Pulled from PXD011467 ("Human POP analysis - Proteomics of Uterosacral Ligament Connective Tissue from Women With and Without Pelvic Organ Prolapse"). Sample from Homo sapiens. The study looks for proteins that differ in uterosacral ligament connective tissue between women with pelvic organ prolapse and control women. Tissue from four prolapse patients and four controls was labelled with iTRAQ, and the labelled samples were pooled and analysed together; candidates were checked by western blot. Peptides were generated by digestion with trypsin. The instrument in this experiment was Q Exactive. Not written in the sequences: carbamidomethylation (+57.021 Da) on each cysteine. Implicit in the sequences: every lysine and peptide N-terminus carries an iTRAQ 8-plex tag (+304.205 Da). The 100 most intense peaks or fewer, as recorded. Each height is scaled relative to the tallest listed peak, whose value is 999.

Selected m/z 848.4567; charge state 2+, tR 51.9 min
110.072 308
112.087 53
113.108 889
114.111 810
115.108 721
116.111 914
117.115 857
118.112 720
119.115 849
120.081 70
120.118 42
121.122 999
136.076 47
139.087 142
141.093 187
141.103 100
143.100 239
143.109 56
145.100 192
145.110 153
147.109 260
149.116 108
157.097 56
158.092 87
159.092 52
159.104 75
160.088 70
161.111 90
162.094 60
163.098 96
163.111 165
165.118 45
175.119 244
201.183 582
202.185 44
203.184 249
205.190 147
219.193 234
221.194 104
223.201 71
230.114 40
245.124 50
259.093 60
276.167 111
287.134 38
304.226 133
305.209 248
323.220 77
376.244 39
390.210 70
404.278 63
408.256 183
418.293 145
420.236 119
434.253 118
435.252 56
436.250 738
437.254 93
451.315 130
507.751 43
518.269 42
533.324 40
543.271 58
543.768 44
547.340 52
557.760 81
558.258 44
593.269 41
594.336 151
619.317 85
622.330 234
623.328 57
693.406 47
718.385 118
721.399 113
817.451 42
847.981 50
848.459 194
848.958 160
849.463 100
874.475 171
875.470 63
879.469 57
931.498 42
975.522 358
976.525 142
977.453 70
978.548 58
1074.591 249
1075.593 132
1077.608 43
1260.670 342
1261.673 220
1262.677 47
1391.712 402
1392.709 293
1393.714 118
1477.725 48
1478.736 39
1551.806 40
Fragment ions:
imm R-NH3 112.087
reporter 113.108
reporter 114.111
reporter 115.108
reporter 116.111
reporter 117.115
reporter 118.112
reporter 119.115
reporter 120.118
reporter 121.122
y1-NH3 158.092
imm W 159.092
y1 175.119
y2-NH3 245.124
int(TQG) 287.134
y4 390.210
a1 408.256
b1 436.250
b1 M+1 437.254
y5 518.269
a2 594.336
y6 619.317
b2 622.330
b2 M+1 623.328
a3 693.406
y7 718.385
b3 721.399
y8 817.451
prec++ 848.459
prec++ M+1 848.958
prec++ M+2 849.463
y9 874.475
b5 879.469
y10 975.522
y10 M+1 976.525
b6 978.548
y11 1074.591
y11 M+1 1075.593
b7 1077.608
y12 1260.670
y12 M+1 1261.673
y12 M+2 1262.677
Potential peptides:
- MWVTGVVTQGASR, 99%
Theoretical neutral mass: 1694.9081 Da | Precursor error: -5.4 ppm | Share of listed intensity explained: 63% | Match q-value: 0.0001 | Source protein: Lactadherin (MFGE8, Q08431) | Protein's organism: Homo sapiens | Residues whose order the peaks leave open: G10-S12